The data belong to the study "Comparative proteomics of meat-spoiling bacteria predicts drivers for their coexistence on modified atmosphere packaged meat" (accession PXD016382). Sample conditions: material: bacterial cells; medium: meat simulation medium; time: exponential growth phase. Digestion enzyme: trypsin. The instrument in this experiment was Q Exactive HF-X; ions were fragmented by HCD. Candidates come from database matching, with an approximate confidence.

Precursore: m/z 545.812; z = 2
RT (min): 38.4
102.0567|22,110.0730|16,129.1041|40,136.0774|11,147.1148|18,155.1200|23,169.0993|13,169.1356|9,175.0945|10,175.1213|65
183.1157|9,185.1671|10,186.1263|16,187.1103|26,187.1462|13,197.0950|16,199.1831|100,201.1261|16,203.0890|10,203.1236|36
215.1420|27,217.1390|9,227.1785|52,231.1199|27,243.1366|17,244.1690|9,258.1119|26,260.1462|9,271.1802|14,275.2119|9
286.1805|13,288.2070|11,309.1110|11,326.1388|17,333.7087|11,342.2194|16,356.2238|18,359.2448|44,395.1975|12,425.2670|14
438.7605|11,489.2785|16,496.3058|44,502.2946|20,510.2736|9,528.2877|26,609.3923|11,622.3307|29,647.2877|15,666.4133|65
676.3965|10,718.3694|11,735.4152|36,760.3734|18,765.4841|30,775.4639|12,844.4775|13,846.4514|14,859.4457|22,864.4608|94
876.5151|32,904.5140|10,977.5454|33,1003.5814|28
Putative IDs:
- N(-nh3)VEVGIAHIR (0.75)
Marked peaks:
- y_1, 175.1213
- y_6, 666.4133
- y_4, 496.3058
- y_8-H2O, 876.5151
- y_7, 765.4841
- Imm-E, 102.0567
- b_3, 326.1388
- Imm-H, 110.0730
- b_2, 197.0950
- y_2-NH3, 271.1802
- y_3, 425.2670
- a_2, 169.0993
- y_5, 609.3923
- y_2, 288.2070
- y_6++, 333.7087
- y_8-H2O++, 438.7605
- b_3-NH3, 309.1110